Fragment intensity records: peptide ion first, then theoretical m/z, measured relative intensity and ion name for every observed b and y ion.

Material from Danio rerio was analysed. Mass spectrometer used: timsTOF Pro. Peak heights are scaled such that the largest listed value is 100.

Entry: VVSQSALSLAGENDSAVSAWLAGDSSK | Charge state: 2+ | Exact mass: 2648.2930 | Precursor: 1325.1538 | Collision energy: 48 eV
#                   mass                Relative intensity  Annotation
1                   234.145             31                  y(2)
2                   321.177             60                  y(3)
3                   414.235             42                  b(4)
4                   436.204             60                  y(4)
5                   493.225             34                  y(5)
6                   501.267             98                  b(5)
7                   564.262             35                  y(6)
8                   572.304             39                  b(6)
9                   677.346             100                 y(7)
10                  685.388             15                  b(7)
11                  772.420             56                  b(8)
12                  863.426             23                  y(8)
13                  885.504             40                  b(9)
14                  934.463             95                  y(9)
15                  956.541             71                  b(10)
16                  1021.495            37                  y(10)
17                  1120.563            18                  y(11)
18                  1693.766            16                  y(17)

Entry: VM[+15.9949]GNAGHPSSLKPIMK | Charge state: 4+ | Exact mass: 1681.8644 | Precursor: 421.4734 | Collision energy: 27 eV
#                   mass                Relative intensity  Annotation
1                   278.153             100                 y(2)
2                   304.133             24                  b(3)
3                   342.150             8                   b(7)++
4                   391.237             21                  y(3)
5                   477.709             40                  b(10)++
6                   488.290             22                  y(4)
7                   489.213             25                  b(5)
8                   500.797             77                  y(9)++
9                   534.251             9                   b(11)++
10                  546.234             25                  b(6)
11                  616.385             73                  y(5)
12                  633.355             39                  y(12)++
13                  683.293             21                  b(7)
14                  690.377             42                  y(13)++
15                  729.469             50                  y(6)
16                  816.501             10                  y(7)
17                  903.533             43                  y(8)
18                  1000.586            18                  y(9)

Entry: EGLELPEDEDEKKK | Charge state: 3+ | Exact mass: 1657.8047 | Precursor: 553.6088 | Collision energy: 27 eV
#                   mass                Relative intensity  Annotation
1                   275.208             7                   y(2)
2                   300.155             10                  b(3)
3                   403.303             10                  y(3)
4                   429.198             5                   b(4)
5                   446.225             12                  y(7)++
6                   510.746             6                   y(8)++
7                   532.345             9                   y(4)
8                   542.282             2                   b(5)
9                   559.272             100                 y(9)++
10                  615.814             34                  y(10)++
11                  647.372             10                  y(5)
12                  680.336             25                  y(11)++
13                  736.878             9                   y(12)++
14                  765.388             12                  y(13)++
15                  776.415             5                   y(6)
16                  891.442             10                  y(7)
17                  1020.484            10                  y(8)
18                  1117.537            2                   y(9)

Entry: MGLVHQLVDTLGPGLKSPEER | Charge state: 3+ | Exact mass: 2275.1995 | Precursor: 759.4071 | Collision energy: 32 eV
#                   mass                Relative intensity  Annotation
1                   265.632             78                  y(4)++
2                   302.153             71                  b(3)
3                   304.162             51                  y(2)
4                   401.222             33                  b(4)
5                   458.248             100                 y(8)++
6                   497.263             48                  b(9)++
7                   506.775             60                  y(9)++
8                   530.257             65                  y(4)
9                   538.281             43                  b(5)
10                  547.787             46                  b(10)++
11                  591.828             71                  y(11)++
12                  617.289             48                  y(5)
13                  632.840             83                  b(12)++
14                  642.351             68                  y(12)++
15                  666.339             60                  b(6)
16                  699.865             84                  y(13)++
17                  745.384             29                  y(6)
18                  749.399             81                  y(14)++
19                  779.423             30                  b(7)
20                  805.941             63                  y(15)++
21                  869.970             92                  y(16)++
22                  873.982             32                  b(17)++
23                  878.492             21                  b(8)
24                  915.489             14                  y(8)
25                  938.500             30                  y(17)++
26                  987.030             86                  b(19)++
27                  988.034             71                  y(18)++
28                  1069.564            35                  y(10)
29                  1094.566            16                  b(10)

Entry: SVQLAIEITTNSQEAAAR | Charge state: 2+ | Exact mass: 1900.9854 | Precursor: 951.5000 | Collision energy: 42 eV
#                   mass                Relative intensity  Annotation
1                   315.166             80                  b(3)
2                   388.230             19                  y(4)
3                   428.250             56                  b(4)
4                   499.287             67                  b(5)
5                   517.273             100                 y(5)
6                   612.372             19                  b(6)
7                   732.363             14                  y(7)
8                   741.414             36                  b(7)
9                   846.406             33                  y(8)
10                  854.498             36                  b(8)
11                  955.546             16                  b(9)
12                  1048.502            33                  y(10)
13                  1290.628            55                  y(12)

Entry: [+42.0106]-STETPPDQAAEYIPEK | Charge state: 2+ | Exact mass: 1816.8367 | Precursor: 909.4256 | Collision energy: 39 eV
#                   mass                Relative intensity  Annotation
1                   231.098             37                  b(2)
2                   360.140             100                 b(3)
3                   373.208             42                  y(3)
4                   461.188             77                  b(4)
5                   486.292             46                  y(4)
6                   558.241             12                  b(5)
7                   649.356             69                  y(5)
8                   778.398             43                  y(6)
9                   849.435             27                  y(7)
10                  898.379             29                  b(8)
11                  920.472             23                  y(8)
12                  969.416             36                  b(9)
13                  1040.453            11                  b(10)
14                  1163.558            10                  y(10)
15                  1169.496            21                  b(11)
16                  1332.559            12                  b(12)
17                  1357.663            26                  y(12)

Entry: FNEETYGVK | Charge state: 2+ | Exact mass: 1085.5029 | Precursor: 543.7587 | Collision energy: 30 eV
#                   mass                Relative intensity  Annotation
1                   246.181             16                  y(2)
2                   262.119             70                  b(2)
3                   303.203             27                  y(3)
4                   391.161             38                  b(3)
5                   466.266             53                  y(4)
6                   520.204             38                  b(4)
7                   567.314             59                  y(5)
8                   696.356             100                 y(6)
9                   825.399             18                  y(7)
10                  939.442             87                  y(8)